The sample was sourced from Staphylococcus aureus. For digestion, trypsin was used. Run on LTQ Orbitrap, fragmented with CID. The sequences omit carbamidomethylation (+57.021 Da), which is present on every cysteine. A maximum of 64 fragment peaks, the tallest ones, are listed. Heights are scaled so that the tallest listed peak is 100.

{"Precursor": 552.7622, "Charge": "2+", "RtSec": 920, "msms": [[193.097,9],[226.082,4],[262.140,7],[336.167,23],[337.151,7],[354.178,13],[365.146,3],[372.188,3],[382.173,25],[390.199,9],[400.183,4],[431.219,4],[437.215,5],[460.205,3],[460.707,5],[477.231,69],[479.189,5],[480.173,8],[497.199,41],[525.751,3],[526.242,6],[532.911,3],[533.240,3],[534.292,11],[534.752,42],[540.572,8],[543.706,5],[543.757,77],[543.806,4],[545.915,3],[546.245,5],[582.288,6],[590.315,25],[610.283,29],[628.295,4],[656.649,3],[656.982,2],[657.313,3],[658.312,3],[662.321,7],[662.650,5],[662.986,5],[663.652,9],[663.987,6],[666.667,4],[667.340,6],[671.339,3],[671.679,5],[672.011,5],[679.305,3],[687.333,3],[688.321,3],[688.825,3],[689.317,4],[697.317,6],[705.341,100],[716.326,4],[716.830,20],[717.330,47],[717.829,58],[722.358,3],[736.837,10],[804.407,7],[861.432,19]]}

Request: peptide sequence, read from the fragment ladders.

Precursor at m/z 552.7622 and 2+, hence neutral mass 1103.510 Da.

The y series is read from the C-terminus and starts from water plus a proton (19.018):
y2 262.140: +243.122 = maybe D + K, or R + S; order not shown
y3 390.199: +128.059 = Q
y4 477.231: +87.032 = S
y5 590.315: +113.084 = L/I
y6 705.341: +115.026 = D
y7 804.407: +99.066 = V
y8 861.432: +57.025 = G
The gap from the last y ion to the whole peptide (MH+) is 243.09, which corresponds to maybe D + Q, or E + N, or G + W; order not shown

Starting from a proton (1.007), the b series reads from the N-terminus:
b ion 400.183: +399.176 = an unread stretch
b ion 628.295: +228.112 = maybe D + L/I, or E + V, or M + P; order not shown

What the steps support is (243.09 Da)GVDLSQ(243.122 Da); they leave the rest open. Read L as L or I.

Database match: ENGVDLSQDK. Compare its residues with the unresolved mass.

243.09 Da is EN, whose residues add up to 243.086.
243.122 Da is DK, whose residues add up to 243.122.
The whole peptide comes to 1103.509 Da, against 1103.510 measured.

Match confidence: 99%
Assigned peaks: 226.082 -> b2-H2O, 262.140 -> y2, 372.188 -> y3-H2O, 382.173 -> b4-H2O, 390.199 -> y3, 400.183 -> b4, 431.219 -> y8++, 460.205 -> y4-NH3, 477.231 -> y4, 497.199 -> b5-H2O, 543.757 -> p-H2O++, 590.315 -> y5, 610.283 -> b6-H2O, 628.295 -> b6, 687.333 -> y6-H2O, 688.321 -> y6-NH3, 697.317 -> b7-H2O, 705.341 -> y6, 804.407 -> y7, 861.432 -> y8